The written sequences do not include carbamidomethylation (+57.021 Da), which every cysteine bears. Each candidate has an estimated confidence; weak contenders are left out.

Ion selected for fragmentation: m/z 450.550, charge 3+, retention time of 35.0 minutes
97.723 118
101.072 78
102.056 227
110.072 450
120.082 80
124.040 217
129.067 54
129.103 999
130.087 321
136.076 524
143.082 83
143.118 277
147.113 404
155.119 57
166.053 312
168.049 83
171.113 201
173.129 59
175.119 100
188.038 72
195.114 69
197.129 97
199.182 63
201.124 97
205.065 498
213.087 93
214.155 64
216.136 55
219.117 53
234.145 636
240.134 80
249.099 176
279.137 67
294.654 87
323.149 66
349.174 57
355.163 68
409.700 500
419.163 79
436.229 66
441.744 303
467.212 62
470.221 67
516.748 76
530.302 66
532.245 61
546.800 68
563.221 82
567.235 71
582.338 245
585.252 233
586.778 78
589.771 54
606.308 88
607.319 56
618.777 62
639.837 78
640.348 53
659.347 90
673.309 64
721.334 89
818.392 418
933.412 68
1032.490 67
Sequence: LGM(ox)VDPDEKDSK, probability 99%
Mods: oxidation on M3; Theoretical neutral mass: 1348.6180 Da; Intensity explained: 50%; Cleavages seen: 10 of 11; Protein match: Thioredoxin domain-containing protein (NEMVEDRAFT_v1g234225, A7RMT9); Protein's organism: Nematostella vectensis; Observed mass: 1348.628 Da; Stretches of unproven order: E8-K9
Peaks accounted for: 102.06 -> imm. E, 129.10 -> y1-H2O, 130.09 -> y1-NH3, 143.12 -> a2, 147.11 -> y1, 171.11 -> b2, 216.14 -> y2-H2O, 234.15 -> y2, 294.65 -> y5-H2O(2+), 349.17 -> y3, 409.70 -> y7(2+), 419.16 -> internal GM(ox)VD, 467.21 -> y8(2+), 516.75 -> y9(2+), 532.25 -> b5, 585.25 -> internal PDEKD, 586.78 -> y11-CH4SO(2+), 606.31 -> y5, 618.78 -> y11(2+), 721.33 -> y6, 818.39 -> y7, 933.41 -> y8, 1032.49 -> y9

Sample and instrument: Sample species: Nematostella vectensis. The sample: material: whole polyps (3 females pooled); strain: North Carolina population; treatment: control (20 °C, normal conditions). The enzyme used for digestion was trypsin. Instrument: Q Exactive, HCD.